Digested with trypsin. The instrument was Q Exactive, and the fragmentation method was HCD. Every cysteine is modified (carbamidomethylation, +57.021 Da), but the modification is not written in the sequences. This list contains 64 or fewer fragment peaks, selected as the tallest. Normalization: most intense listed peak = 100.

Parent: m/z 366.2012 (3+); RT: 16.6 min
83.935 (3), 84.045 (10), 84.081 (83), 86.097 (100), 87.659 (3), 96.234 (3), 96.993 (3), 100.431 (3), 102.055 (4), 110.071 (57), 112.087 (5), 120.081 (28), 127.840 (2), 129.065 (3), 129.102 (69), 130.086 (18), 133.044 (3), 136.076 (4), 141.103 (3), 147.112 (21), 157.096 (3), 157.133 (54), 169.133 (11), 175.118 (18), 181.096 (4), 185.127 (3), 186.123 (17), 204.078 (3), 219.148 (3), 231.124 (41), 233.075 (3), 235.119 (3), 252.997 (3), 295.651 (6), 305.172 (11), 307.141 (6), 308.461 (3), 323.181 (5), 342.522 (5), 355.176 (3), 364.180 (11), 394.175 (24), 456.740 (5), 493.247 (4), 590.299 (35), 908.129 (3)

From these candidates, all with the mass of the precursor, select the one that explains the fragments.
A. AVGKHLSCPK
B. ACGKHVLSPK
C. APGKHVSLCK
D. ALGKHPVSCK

ALGKHPVSCK, option D.

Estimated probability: 99%
Identified fragments:
immonium L/I 86.10
immonium K-NH3 84.08
y1-H2O 129.10
immonium H 110.07
a2 157.13
y5 590.30
y3 394.18
y1 147.11
y1-NH3 130.09
internal GK 186.12
y6²⁺ 364.18
y2 307.14
y5²⁺ 295.65
internal GKH 323.18
y8²⁺ 456.74
y9³⁺ 342.52
y4 493.25
y6-H2O²⁺ 355.18
b2 185.13
immonium C(cam) 133.04
internal HP 235.12